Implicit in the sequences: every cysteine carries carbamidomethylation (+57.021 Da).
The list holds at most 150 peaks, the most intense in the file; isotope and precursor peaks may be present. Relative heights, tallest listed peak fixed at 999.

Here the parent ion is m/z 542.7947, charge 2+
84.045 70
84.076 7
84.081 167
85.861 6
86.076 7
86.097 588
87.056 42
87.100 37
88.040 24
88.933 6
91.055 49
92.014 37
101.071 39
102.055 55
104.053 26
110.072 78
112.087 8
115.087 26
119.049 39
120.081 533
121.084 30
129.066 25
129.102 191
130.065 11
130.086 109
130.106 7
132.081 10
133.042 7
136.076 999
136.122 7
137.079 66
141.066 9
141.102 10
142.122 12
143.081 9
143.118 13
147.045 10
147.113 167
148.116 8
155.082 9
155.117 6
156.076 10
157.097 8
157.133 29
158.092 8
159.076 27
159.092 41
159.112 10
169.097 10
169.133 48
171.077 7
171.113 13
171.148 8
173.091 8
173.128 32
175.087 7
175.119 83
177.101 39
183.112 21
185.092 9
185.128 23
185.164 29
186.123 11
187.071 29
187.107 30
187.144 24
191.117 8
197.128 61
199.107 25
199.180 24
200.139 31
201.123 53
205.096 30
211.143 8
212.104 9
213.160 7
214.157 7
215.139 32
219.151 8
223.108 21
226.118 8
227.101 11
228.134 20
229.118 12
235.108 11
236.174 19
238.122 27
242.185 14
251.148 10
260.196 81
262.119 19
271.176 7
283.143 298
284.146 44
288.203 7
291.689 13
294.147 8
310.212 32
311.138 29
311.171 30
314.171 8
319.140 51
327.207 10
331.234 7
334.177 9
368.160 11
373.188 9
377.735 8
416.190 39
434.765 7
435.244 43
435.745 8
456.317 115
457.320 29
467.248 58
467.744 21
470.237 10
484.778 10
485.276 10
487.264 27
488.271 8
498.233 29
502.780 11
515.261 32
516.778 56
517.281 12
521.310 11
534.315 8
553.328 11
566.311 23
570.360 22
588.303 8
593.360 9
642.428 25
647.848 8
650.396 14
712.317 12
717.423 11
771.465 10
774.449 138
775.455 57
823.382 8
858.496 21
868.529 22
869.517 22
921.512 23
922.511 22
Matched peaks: y1 +K (147.11) | y2 +I (260.20) | y4 +PV (456.32) | y5 +N (570.36) | y6 +F (717.42) | y7 +G (774.45) | y8 +F (921.51) | b2 +YF (311.14) | b3 +G (368.16) | y1-H2O (129.10) | y1-NH3 (130.09) | y2-H2O (242.19) | y5-NH3 (553.33) | a2 (283.14) | internal-PV-CO (169.13) | internal-FG-CO (177.10) | internal-VI-CO (185.16) | internal-PV (197.13) | internal-FG (205.10) | internal-NP (212.10) | internal-VI (213.16) | internal-FN (262.12) | internal-PVI (310.21) | internal-NPV (311.17) | internal-GFN (319.14) | internal-GFNP (416.19) | immonium K-NH3 (84.08) | immonium L/I (86.10) | immonium N (87.06) | immonium F (120.08) | immonium Y (136.08) | immonium L/I M+1 (87.10) | immonium F M+1 (121.08) | y1-H2O M+1 (130.11) | immonium Y M+1 (137.08) | y1 M+1 (148.12) | a2 M+1 (284.15) | y4 M+1 (457.32) | y7 M+1 (775.46) | y8 M+1 (922.51)
Peptide call: YFGFNPVIK, very strong
Mass error: -0.4 ppm
Bonds covered: 7 of 8
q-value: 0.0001
Species: Phaeocystis antarctica
Measured neutral mass: 1083.575 Da

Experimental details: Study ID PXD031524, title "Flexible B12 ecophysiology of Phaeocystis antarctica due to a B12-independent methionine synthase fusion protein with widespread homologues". The sample derives from Phaeocystis antarctica. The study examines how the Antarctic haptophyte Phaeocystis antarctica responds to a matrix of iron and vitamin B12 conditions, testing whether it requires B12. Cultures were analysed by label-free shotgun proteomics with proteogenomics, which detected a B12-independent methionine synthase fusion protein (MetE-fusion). Proteins were proteolysed with trypsin. Instrument for these spectra: Q Exactive.